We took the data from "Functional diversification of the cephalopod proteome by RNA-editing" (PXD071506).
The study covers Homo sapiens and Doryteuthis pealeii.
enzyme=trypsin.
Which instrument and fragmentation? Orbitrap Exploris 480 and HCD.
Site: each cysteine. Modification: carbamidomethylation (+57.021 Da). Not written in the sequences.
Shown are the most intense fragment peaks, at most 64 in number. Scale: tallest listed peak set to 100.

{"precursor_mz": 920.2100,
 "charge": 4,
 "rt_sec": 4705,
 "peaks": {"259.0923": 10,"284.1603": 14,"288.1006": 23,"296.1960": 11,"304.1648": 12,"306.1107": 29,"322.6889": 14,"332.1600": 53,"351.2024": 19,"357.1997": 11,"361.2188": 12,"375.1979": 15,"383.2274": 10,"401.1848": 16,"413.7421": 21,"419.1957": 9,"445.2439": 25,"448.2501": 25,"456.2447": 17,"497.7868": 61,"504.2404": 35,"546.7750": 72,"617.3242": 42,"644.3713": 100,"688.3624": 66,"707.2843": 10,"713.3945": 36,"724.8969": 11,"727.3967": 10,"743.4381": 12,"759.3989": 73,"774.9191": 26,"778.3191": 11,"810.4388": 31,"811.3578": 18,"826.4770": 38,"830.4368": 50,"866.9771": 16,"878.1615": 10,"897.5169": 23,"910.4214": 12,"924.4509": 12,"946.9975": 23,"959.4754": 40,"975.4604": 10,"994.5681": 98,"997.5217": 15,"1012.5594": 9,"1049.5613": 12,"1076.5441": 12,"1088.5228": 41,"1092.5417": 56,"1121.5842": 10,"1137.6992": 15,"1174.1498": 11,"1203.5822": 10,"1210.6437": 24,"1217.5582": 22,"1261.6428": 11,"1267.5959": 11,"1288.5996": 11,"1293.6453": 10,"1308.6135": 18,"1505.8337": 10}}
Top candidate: AM[Oxidation]SLQCAPTEKPLSDTIKSPVVSEPAIS[Phospho]PVSSVR (strong, 90%)
Mods: oxidation on M2 and phosphorylation on S28
Cleavages seen: 10 of 33
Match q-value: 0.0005
Neutral mass: 3676.811 Da
Residues whose order the peaks leave open: A1-S3, Q5-C6, P8-V22, S23-E24, P25-A26, I27-S28, P29-V30, S32-R34
Labelled peaks:
361.22 y3
448.25 y4
644.37 y6
322.69 y6^2
924.45 y8
1092.54 y10
546.78 y10^2
1308.61 y12
306.11 b3
419.20 b4
707.28 b6
778.32 b7
1293.65 b24^2
713.39 y7-98
357.20 y7-98^2
826.48 y8-98
413.74 y8-98^2
897.52 y9-98
994.57 y10-98
497.79 y10-98^2
1203.58 y11-18
1210.64 y12-98
1505.83 y15-98
1174.15 y23-98^2
288.10 b3-18
401.18 b4-18
284.16 internal SPV
296.20 internal PVV
383.23 internal SPVV
456.24 internal PTEK